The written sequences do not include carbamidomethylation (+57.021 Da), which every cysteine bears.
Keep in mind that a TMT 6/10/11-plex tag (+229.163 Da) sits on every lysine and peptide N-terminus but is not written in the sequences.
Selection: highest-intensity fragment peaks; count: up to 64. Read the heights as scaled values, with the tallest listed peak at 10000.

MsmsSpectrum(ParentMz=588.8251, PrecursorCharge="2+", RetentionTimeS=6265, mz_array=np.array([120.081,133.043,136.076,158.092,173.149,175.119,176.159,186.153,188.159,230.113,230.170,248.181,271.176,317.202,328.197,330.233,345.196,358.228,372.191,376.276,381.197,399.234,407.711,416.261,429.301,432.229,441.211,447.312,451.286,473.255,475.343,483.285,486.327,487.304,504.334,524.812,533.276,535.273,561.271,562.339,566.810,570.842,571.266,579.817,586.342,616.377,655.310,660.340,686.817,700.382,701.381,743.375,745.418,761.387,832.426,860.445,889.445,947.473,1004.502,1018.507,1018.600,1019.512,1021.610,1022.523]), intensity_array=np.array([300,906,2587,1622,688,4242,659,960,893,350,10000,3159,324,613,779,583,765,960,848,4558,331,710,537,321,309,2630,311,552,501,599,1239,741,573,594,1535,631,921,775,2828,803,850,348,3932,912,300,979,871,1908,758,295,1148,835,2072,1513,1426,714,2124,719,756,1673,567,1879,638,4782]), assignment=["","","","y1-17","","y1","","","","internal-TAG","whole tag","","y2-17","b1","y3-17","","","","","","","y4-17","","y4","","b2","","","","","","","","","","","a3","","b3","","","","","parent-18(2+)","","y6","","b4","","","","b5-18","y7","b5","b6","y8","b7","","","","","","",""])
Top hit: SDEVTAGLR
Probability correct: 0.99
PTMs: only the fixed ones | Elemental formula: C46[13C]4H86N13[15N]O18 | Calculated monoisotopic mass: 1175.6349 Da | Matched intensity: 44% | Protein: 116 kDa U5 small nuclear ribonucleoprotein component (EFTUD2, Q15029) | Species: Homo sapiens | Precursor neutral mass: 1175.636 Da | Cleavage: one end was not made by the enzyme

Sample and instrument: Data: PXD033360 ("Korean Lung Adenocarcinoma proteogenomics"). Sample: Homo sapiens. Recorded for this sample: material: lung tissue; clinical group: never-smoker lung adenocarcinoma without EGFR or ALK alteration; extract: tryptic peptides, high-pH reversed-phase fraction, global proteome; fraction: 19. The peptides result from digestion with trypsin. Which instrument and fragmentation? Q Exactive and HCD.